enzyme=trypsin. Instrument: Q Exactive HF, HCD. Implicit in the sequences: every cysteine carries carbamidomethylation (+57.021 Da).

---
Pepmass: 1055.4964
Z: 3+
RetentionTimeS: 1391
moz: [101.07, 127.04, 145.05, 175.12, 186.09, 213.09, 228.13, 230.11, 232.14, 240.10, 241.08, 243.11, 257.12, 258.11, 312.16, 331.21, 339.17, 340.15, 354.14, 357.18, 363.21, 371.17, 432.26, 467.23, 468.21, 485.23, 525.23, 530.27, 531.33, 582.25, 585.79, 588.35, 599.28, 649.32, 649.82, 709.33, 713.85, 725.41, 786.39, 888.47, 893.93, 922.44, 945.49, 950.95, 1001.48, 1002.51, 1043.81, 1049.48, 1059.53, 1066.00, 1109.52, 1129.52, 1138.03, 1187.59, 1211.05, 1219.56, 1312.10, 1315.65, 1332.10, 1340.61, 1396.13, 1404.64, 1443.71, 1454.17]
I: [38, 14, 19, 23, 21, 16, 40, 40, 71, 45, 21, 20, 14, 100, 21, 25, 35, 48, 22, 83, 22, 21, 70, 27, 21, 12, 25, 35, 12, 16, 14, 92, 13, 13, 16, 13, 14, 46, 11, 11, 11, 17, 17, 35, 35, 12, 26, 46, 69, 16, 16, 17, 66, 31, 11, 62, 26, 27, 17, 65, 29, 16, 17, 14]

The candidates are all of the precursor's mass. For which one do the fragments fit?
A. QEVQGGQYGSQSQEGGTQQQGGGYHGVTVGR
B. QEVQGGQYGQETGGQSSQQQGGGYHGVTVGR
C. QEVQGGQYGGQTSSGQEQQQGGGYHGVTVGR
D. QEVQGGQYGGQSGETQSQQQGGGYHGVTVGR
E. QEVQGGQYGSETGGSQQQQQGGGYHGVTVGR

Choice E, QEVQGGQYGSETGGSQQQQQGGGYHGVTVGR. Compare the matched b and y ions: 28 for A, 27 for B, 27 for C, 27 for D and 33 for E.

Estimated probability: 99%
What each peak is: a1 101.07, y1 175.12, internal-QG 186.09, internal-VQ 228.13, a2 230.11, y2 232.14, b2-H2O 240.10, b2-NH3 241.08, internal-QGG 243.11, internal-QQ 257.12, b2 258.11, y3 331.21, b3-H2O 339.17, b3-NH3 340.15, b3 357.18, y7++ 363.21, internal-QGGQ 371.17, y4 432.26, b4-H2O 467.23, b4-NH3 468.21, b4 485.23, b5-NH3 525.23, y11++ 530.27, y5 531.33, b6-NH3 582.25, y12-NH3++ 585.79, y6 588.35, b6 599.28, y13-H2O++ 649.32, y13-NH3++ 649.82, b7-H2O 709.33, y14-NH3++ 713.85, y7 725.41, y15++ 786.39, y8 888.47, y17++ 893.93, y18++ 922.44, y9 945.49, y19++ 950.95, y20++ 1001.48, y10 1002.51, precursor-H2O+++ 1049.48, y11 1059.53, y21++ 1066.00, y22++ 1109.52, y23-NH3++ 1129.52, y23++ 1138.03, y12 1187.59, y24-NH3++ 1211.05, y24++ 1219.56, y26++ 1312.10, y13 1315.65, y27-NH3++ 1332.10, y27++ 1340.61, y28-NH3++ 1396.13, y28++ 1404.64, y14 1443.71, y29++ 1454.17